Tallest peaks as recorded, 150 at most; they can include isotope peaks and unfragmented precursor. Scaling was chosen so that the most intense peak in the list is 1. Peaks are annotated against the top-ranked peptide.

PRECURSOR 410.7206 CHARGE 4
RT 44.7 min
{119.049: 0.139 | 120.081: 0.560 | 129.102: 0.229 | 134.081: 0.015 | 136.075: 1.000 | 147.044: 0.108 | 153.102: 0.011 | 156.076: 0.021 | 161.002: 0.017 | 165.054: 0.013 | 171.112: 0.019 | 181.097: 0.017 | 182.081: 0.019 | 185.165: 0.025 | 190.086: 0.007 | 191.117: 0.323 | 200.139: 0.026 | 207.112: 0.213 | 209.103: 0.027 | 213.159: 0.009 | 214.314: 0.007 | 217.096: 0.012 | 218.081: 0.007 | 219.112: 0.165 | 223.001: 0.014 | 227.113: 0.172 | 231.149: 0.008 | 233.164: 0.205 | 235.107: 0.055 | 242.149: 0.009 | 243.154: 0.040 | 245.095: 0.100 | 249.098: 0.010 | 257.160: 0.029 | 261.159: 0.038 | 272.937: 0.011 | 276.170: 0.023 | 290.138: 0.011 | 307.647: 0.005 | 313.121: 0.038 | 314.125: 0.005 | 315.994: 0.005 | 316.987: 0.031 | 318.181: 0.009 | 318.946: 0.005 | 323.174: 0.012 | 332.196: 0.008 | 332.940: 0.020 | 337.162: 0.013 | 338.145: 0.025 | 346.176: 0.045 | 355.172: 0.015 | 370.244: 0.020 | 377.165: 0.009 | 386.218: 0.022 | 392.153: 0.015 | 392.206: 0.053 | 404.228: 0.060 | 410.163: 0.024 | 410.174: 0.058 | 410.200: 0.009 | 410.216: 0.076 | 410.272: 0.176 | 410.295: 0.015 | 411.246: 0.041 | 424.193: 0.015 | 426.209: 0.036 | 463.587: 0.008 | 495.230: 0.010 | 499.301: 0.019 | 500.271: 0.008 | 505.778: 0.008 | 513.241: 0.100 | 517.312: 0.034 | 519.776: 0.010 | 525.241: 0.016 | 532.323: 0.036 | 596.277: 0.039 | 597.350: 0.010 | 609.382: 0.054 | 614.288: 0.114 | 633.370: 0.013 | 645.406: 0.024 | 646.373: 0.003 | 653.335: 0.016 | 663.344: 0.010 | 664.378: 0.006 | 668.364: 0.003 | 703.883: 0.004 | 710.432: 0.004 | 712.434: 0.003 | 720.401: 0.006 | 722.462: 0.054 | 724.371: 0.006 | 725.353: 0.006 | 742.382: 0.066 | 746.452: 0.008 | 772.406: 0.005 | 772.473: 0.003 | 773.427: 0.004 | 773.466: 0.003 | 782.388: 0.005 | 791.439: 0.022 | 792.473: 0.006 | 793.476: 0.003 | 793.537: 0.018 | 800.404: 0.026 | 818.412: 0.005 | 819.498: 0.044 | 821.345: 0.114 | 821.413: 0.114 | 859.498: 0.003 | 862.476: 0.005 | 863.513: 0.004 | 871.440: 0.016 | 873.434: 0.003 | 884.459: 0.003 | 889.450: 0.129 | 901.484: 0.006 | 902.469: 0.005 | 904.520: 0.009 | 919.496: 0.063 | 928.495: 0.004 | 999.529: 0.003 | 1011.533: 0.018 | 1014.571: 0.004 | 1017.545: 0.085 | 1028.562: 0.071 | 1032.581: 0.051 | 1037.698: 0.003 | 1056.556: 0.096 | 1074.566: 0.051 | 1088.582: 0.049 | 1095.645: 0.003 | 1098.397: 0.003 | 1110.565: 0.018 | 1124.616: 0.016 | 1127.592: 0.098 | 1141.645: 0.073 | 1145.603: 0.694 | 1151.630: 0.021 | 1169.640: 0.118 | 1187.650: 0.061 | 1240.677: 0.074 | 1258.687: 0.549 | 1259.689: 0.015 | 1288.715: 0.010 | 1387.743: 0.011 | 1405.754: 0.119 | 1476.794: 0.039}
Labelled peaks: [(120.081, "F immonium"), (136.075, "Y immonium"), (171.112, "internal LG"), (191.117, "internal AF-CO"), (200.139, "internal AK"), (207.112, "a2"), (209.103, "y2-H2O"), (217.096, "b2-H2O"), (219.112, "internal AF"), (227.113, "y2"), (233.164, "internal FL-CO"), (235.107, "b2"), (242.149, "internal LGA"), (257.160, "internal GAK"), (261.159, "internal FL"), (276.170, "internal KF"), (307.647, "y6^2"), (318.181, "internal FLG"), (332.196, "internal AFL"), (337.162, "y3-H2O"), (338.145, "y3-NH3"), (355.172, "y3"), (370.244, "internal LGAK"), (404.228, "internal GAKF"), (424.193, "internal SAQH"), (426.209, "y4"), (495.230, "y5-H2O"), (500.271, "y9-H2O^2"), (513.241, "y5"), (596.277, "y6-H2O"), (614.288, "y6"), (724.371, "y7-H2O"), (725.353, "y7-NH3"), (742.382, "y7"), (871.440, "y8-H2O"), (889.450, "y8"), (999.529, "y9-H2O"), (1017.545, "y9"), (1088.582, "y10"), (1127.592, "y11-H2O"), (1145.603, "y11"), (1240.677, "y12-H2O"), (1258.687, "y12"), (1259.689, "y12 M+1"), (1387.743, "y13-H2O"), (1405.754, "y13"), (1476.794, "y14")]
Best hit: YAFLGAKFKTSAQHA
Confidence: 0.99
Mods: none; Formula: C77H114N20O20; Calculated mass: 1638.8518 Da; Error: +0.9 ppm; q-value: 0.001; Protein: C-X-C chemokine receptor type 4 (CXCR4, P61073); Position in protein: 302-316; Stretches of unproven order: H14-A15

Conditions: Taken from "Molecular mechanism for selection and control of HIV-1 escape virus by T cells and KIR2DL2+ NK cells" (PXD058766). The study covers Homo sapiens and Human immunodeficiency virus 1. Recorded for this sample: strain: CD4.221-C*12:02; material: B lymphoblastoid cells; treatment: HIV-1 NL4-3 infection; genotype: virus wild type; time: 3 days post infection; extract: HLA class I peptides (W6/32 immunoprecipitation); fraction: odd fraction pool. Digestion enzyme: none used. Spectra were acquired on Q Exactive HF.